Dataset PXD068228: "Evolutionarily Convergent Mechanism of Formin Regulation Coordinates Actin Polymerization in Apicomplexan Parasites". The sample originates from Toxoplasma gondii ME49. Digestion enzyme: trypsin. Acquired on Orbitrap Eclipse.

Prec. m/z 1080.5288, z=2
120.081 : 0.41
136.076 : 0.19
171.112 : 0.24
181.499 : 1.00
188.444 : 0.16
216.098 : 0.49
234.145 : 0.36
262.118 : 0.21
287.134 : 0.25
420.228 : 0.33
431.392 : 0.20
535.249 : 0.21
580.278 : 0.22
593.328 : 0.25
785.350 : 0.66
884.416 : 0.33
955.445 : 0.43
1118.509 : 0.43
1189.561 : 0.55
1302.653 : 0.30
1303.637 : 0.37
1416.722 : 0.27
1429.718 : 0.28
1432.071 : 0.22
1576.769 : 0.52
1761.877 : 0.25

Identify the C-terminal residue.
Lysine, written K.

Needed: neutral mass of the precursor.
Taking the proton mass 1.00728 off the m/z and then multiplying by 2 gives 2159.043 Da.

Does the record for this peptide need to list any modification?
No, none.

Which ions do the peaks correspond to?
234.15 = y2 +SK, 420.23 = y3 +W, 535.25 = y4 +D, 785.35 = y6 +SY, 884.42 = y7 +V, 955.45 = y8 +A, 1118.51 = y9 +Y, 1189.56 = y10 +A, 1302.65 = y11 +L, 262.12 = b2 +FN, 171.11 = AV internal, 120.08 = F immonium, 136.08 = Y immonium

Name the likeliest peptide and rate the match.
FNPTGNNLLAYAVSYDWSK [secure]

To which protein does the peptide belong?
mRNA export protein (TGME49_272350, A0A125YTD6), residues 324 to 342.

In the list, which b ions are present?
b2.

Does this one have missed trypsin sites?
Missed cleavages: none.